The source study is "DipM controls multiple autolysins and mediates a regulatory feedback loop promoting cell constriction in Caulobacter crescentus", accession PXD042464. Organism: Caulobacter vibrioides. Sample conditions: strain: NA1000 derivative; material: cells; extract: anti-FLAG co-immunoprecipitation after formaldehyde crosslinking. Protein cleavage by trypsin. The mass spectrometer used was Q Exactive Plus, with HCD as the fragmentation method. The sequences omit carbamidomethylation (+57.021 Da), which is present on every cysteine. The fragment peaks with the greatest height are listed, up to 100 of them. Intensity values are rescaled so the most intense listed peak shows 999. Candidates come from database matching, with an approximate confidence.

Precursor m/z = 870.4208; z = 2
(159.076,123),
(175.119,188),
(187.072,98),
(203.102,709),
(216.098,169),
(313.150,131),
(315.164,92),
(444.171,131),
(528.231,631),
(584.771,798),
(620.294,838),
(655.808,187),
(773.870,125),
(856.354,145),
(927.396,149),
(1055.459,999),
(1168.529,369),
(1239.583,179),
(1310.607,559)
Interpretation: DADAAAGHFAQIAAVGASP
Estimated confidence: confident, 99%
Modifications: none | Mass error: -0.2 ppm | Intensity explained: 95% | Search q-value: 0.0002 | Source protein: Soluble lytic murein transglycosylase SdpA (sdpA, A0A0H3C7P1) | Protein positions: 355-373 | Organism: Caulobacter vibrioides | Observed mass: 1738.827 Da | Peptide ends: one end was not made by the enzyme | Order taken from the database: D1-A2, D3-A5, A6-F9, V15-A17, S18-P19
Ion assignments:
  159.08 a2
  187.07 b2
  203.10 y2
  216.10 int(GAS)
  313.15 y4-H2O
  315.16 int(VGAS)
  444.17 b5
  528.23 b11(2+)
  584.77 b12(2+)
  620.29 b13(2+)
  655.81 b14(2+)
  856.35 b9
  927.40 b10
  1055.46 b11
  1168.53 b12
  1239.58 b13
  1310.61 b14